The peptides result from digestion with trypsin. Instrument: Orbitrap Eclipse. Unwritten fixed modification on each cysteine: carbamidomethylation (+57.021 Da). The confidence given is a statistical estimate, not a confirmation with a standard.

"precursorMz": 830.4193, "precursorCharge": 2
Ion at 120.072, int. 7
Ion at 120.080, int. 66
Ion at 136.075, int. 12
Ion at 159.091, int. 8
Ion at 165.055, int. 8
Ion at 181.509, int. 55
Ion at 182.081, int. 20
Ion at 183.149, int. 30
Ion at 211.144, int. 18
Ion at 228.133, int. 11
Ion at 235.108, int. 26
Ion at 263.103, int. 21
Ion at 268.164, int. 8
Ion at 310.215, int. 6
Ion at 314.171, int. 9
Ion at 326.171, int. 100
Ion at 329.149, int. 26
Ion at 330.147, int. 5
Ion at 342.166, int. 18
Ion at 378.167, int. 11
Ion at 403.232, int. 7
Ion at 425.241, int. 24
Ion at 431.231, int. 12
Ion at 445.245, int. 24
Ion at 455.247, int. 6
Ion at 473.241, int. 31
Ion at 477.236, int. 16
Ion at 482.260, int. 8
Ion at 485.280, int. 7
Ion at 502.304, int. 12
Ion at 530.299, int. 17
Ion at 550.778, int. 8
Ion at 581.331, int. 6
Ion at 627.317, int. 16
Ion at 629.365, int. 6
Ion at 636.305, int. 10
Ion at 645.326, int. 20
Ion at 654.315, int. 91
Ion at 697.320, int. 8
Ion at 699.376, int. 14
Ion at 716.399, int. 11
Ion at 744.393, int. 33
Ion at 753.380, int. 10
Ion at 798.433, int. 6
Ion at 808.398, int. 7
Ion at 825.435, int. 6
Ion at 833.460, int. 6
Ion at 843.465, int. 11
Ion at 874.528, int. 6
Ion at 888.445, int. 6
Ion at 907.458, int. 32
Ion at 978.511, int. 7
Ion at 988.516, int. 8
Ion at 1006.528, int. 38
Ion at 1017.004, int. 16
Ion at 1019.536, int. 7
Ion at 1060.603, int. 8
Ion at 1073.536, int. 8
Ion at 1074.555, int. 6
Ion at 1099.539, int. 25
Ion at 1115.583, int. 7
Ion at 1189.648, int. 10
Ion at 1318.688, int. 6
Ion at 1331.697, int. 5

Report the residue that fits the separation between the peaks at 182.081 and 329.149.
Taking the difference yields 147.068, in agreement with phenylalanine (F), residue mass 147.068.

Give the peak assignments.
182.081  y1 +Y
329.149  y2 +F
654.315  y5 +PLD
753.380  y6 +V
431.231  b4
530.299  b5 +V
645.326  b6 +D
744.393  b7 +V
907.458  b8 +Y
1006.528  b9 +V
1331.697  b12 +PLD
636.305  y5-H2O
627.317  b6-H2O
988.516  b9-H2O
403.232  a4
502.304  a5
716.399  a7
268.164  int GPI
310.215  int PIV
314.171  int VDV
326.171  int PLD
378.167  int DVY
425.241  int PIVD
473.241  int PLDF
477.236  int VDVY
120.080  imm(F)
136.075  imm(Y)

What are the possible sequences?
YGPIVDVYVPLDFY
Match confidence: 0.99

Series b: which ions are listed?
b4, b5, b6, b7, b8, b9 and b12.